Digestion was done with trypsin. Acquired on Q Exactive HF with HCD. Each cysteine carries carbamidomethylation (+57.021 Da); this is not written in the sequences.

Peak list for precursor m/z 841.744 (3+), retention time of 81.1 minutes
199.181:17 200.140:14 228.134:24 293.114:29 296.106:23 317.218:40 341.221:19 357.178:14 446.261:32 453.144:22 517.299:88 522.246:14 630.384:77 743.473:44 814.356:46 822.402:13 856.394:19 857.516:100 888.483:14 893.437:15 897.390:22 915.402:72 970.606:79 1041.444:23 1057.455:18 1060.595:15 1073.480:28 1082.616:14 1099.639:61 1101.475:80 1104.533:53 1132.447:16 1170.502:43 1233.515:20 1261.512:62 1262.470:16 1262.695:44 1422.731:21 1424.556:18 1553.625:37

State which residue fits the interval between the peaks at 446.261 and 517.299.
With a residue mass of 71.037, alanine (A) matches the gap of 71.038.

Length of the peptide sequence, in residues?
A total of 20 residues.

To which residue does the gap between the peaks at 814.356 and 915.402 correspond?
Peak-to-peak difference 101.046; matches threonine (T), residue mass 101.048.

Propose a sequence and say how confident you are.
MAYRYETWCYELNLIAEGLK
Posterior probability: 0.99

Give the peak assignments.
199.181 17 n/a
200.140 14 int LN-CO
228.134 24 int LN
293.114 29 int YE
296.106 23 n/a
317.218 40 y3
341.221 19 int LNL
357.178 14 int ELN
446.261 32 y4
453.144 22 int CYE
517.299 88 y5
522.246 14 b4
630.384 77 y6
743.473 44 y7
814.356 46 b6
822.402 13 n/a
856.394 19 n/a
857.516 100 y8
888.483 14 n/a
893.437 15 n/a
897.390 22 b7-H2O
915.402 72 b7
970.606 79 y9
1041.444 23 n/a
1057.455 18 n/a
1060.595 15 n/a
1073.480 28 n/a
1082.616 14 y10-NH3
1099.639 61 y10
1101.475 80 b8
1104.533 53 n/a
1132.447 16 n/a
1170.502 43 n/a
1233.515 20 a9
1261.512 62 b9
1262.470 16 n/a
1262.695 44 y11
1422.731 21 y12
1424.556 18 n/a
1553.625 37 b11

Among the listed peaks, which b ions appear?
b4, b6, b7, b8, b9 and b11.

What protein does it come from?
AMP deaminase 1 (Ampd1, Q3V1D3), residues 723 to 742.

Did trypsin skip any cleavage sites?
Missed cleavages: 1; C-terminal to R4.

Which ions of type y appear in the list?
y3, y4, y5, y6, y7, y8, y9, y10, y11 and y12.